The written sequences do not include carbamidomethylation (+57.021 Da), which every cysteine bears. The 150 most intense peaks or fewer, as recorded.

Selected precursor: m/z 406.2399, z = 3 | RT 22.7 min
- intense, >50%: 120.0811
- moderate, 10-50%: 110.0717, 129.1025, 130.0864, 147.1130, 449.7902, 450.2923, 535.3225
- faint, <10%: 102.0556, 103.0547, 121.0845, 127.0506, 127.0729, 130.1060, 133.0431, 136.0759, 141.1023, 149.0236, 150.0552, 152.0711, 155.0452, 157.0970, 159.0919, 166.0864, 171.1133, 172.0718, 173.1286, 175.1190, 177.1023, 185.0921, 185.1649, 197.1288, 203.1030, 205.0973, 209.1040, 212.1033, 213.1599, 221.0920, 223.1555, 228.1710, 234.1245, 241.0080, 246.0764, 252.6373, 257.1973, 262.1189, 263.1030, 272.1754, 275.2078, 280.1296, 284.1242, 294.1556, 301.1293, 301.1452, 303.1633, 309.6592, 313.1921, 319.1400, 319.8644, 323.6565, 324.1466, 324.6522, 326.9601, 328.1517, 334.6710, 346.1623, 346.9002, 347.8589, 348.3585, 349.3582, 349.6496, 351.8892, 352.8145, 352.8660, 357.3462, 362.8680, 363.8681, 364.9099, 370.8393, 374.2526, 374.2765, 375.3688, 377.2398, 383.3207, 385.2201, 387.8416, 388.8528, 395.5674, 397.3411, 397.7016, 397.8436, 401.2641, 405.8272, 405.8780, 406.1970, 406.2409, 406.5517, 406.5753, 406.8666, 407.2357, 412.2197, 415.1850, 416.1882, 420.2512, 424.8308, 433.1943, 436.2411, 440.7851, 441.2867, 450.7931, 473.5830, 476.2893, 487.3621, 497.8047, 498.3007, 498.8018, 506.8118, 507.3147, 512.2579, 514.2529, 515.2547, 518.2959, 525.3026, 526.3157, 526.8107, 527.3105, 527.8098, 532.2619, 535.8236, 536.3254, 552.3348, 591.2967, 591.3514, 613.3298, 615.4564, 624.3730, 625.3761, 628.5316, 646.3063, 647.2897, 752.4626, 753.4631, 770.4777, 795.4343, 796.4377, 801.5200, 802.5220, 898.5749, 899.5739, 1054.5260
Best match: FGNPGEKLVKK - high
Modifications: none
Molecular formula: C56H93N15O15
Precursor mass error: +0.3 ppm
Explained intensity: 63%
Protein: Probable ATP-dependent RNA helicase DDX5 (DDX5, P17844)
Protein positions: 34-44
Protein's organism: Homo sapiens
Precursor neutral mass: 1215.698 Da
Residues the ladder does not order: G5-E6
Assignments:
m/z 102.0556: Imm-E
m/z 120.0811: Imm-F
m/z 121.0845: Imm-F 13C
m/z 129.1025: y1-H2O
m/z 130.0864: y1-NH3
m/z 130.1060: y1-H2O 13C
m/z 147.1130: y1
m/z 172.0718: int GN
m/z 177.1023: a2
m/z 185.1649: int LV-CO
m/z 205.0973: b2
m/z 212.1033: int NP
m/z 213.1599: int LV
m/z 228.1710: int VK
m/z 257.1973: y2-H2O
m/z 275.2078: y2
m/z 284.1242: int PGE
m/z 301.1293: b3-H2O
m/z 319.1400: b3
m/z 374.2765: y3
m/z 401.2641: y7 2+
m/z 406.2409: parent 3+
m/z 406.5753: parent 3+ 13C
m/z 412.2197: int PGEK
m/z 440.7851: y8-H2O 2+
m/z 441.2867: y8-H2O 2+ 13C
m/z 449.7902: y8 2+
m/z 450.2923: y8 2+ 13C
m/z 450.7931: y8 2+ 13C2
m/z 487.3621: y4
m/z 497.8047: y9-H2O 2+
m/z 506.8118: y9 2+
m/z 507.3147: y9 2+ 13C
m/z 525.3026: int PGEKL
m/z 526.3157: y10-H2O 2+
m/z 526.8107: y10-NH3 2+
m/z 527.3105: y10-NH3 2+ 13C
m/z 527.8098: y10-NH3 2+ 13C2
m/z 535.3225: y10 2+
m/z 535.8236: y10 2+ 13C
m/z 536.3254: y10 2+ 13C2
m/z 615.4564: y5
m/z 624.3730: int PGEKLV
m/z 625.3761: int PGEKLV 13C
m/z 801.5200: y7
m/z 802.5220: y7 13C
m/z 898.5749: y8
m/z 899.5739: y8 13C

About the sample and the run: Material from Homo sapiens was analysed. Sample conditions: strain: K562; material: cytoplasmic fraction; extract: total protein; method: nanoLC-MS/MS Q Exactive Plus, data-dependent. Digested with trypsin. MS/MS fragmentation: HCD.